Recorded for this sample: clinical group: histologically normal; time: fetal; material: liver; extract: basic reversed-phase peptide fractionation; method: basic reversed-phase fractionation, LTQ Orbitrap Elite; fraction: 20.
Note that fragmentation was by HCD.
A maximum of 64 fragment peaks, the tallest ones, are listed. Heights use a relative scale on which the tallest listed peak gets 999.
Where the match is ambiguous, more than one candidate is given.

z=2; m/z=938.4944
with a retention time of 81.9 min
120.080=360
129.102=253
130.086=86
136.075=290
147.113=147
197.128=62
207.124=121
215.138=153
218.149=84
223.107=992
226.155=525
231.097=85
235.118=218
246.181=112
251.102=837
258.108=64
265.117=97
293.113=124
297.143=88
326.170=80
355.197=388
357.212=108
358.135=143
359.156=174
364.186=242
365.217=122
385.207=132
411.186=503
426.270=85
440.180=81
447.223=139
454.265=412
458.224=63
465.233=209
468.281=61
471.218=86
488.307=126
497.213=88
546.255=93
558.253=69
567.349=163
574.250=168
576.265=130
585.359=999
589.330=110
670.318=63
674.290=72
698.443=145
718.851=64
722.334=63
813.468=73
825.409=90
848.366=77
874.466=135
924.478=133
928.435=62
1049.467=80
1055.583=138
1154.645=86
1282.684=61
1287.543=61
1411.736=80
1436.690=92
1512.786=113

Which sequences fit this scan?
{"SYLTEQVNQDLPKEVL": 0.99}

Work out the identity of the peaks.
ion	m/z
y_5	585.359
a_2	223.107
b_2	251.102
int(PK)	226.155
int(DLPK)	454.265
int(PKE)	355.197
imm Y	136.075
b_3	364.186
b_4	465.233
int(TEQ)	359.156
y_5-18	567.349
int(LT)	215.138
y_6	698.443
int(NQD)	358.135
b_4-18	447.223
b_5-18	576.265
y_4	488.307
y_13	1512.786
int(KEV)	357.212
int(EQVN)	471.218
y_10	1154.645
int(TE)	231.097
y_12	1411.736
int(DLP)	326.170
y_7	813.468
int(EQ)	258.108
int(TEQV)	458.224
b_6	722.334
int(LT-18)	197.128
int(LPKE)	468.281